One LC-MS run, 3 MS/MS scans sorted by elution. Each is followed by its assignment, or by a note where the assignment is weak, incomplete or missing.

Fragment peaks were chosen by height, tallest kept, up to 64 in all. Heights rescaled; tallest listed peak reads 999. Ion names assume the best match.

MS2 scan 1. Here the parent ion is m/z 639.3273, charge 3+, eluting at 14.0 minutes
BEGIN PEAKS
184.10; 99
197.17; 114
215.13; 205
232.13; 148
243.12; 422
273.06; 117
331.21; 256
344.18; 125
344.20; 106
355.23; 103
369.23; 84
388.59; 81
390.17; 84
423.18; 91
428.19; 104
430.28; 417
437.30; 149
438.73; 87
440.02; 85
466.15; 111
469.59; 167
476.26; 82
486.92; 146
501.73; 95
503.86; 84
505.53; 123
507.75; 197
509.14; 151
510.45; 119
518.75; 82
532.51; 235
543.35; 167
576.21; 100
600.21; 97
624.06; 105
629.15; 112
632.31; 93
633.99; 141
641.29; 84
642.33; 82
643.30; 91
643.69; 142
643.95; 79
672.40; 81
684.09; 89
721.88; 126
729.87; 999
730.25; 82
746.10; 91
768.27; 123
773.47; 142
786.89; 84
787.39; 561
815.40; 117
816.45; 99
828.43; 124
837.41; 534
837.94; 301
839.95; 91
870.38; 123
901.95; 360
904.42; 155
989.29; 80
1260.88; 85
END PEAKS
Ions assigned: 232.13 = y2 +GR, 331.21 = y3 +V, 430.28 = y4 +V, 543.35 = y5 +I, 672.40 = y6 +E, 773.47 = y7 +T, 729.87 = y12++, 786.89 = y13++ +N, 837.41 = y14++ +T, 901.95 = y15++ +E, 344.18 = b3 +IET, 507.75 = b8++, 828.43 = y14-H2O++, 215.13 = a2
Call: IETNPC[+71.0371]REETEIVVGR
How sure: fairly high, 90%
Protein match: Vitellogenin-2 (VTG2, P02845)
Position in protein: 895-910
Taxon: Gallus gallus

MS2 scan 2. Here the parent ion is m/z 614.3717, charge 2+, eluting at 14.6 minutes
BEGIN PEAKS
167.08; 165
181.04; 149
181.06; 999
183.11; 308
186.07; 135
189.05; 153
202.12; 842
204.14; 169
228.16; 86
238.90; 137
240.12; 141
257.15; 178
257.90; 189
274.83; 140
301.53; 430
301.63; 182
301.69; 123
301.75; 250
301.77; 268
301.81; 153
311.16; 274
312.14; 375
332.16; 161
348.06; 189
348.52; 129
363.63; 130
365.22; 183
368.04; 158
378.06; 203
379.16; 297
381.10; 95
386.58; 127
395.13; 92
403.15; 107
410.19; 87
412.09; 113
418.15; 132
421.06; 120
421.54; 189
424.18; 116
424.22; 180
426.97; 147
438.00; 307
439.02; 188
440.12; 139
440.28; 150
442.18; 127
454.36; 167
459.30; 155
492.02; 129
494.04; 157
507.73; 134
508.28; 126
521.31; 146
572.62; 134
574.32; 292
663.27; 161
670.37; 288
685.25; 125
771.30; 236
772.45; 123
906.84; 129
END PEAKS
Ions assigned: none
Call: no peptide assigned

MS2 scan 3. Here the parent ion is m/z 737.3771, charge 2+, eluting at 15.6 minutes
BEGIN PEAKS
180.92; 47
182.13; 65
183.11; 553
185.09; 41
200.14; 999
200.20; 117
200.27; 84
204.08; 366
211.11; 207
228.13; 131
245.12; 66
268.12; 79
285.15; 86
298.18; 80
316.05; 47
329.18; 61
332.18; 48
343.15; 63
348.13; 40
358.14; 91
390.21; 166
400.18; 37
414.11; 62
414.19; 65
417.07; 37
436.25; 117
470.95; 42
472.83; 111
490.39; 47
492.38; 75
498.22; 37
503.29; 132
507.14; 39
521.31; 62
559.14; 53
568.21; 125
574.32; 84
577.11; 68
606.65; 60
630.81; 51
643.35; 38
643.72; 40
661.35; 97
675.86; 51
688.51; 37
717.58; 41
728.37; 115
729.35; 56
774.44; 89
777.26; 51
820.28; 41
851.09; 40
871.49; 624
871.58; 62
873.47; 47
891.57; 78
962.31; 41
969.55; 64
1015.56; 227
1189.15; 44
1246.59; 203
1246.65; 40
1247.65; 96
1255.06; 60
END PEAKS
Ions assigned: 390.21 = y4, 503.29 = y5 +L, 574.32 = y6 +A, 661.35 = y7 +S, 774.44 = y8 +L, 871.49 = y9 +P, 436.25 = y9++, 1015.56 = y11 +GS, 1246.65 = y13 +GC[+71.0371], 228.13 = b2 +QV, 285.15 = b3 +G, 643.35 = y7-H2O, 211.11 = b2-NH3, 268.12 = b3-NH3, 498.22 = b5-H2O, 200.14 = a2, 728.37 = precursor-H2O++, 185.09 = internal-SP, 298.18 = internal-SPL, 329.18 = internal-SALG
Call: QVGC[+71.0371]GSPLSALGSAR
How sure: fairly high, 90%

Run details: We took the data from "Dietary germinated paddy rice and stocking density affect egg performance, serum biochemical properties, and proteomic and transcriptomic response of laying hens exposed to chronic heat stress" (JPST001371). The biological material was derived from Gallus gallus. Sample details: strain: Hy-line Brown; material: serum; heat stress: chronic cyclic 27-35 °C; method: nanoLC-MS/MS Q-TOF positive mode. The peptides result from digestion with trypsin.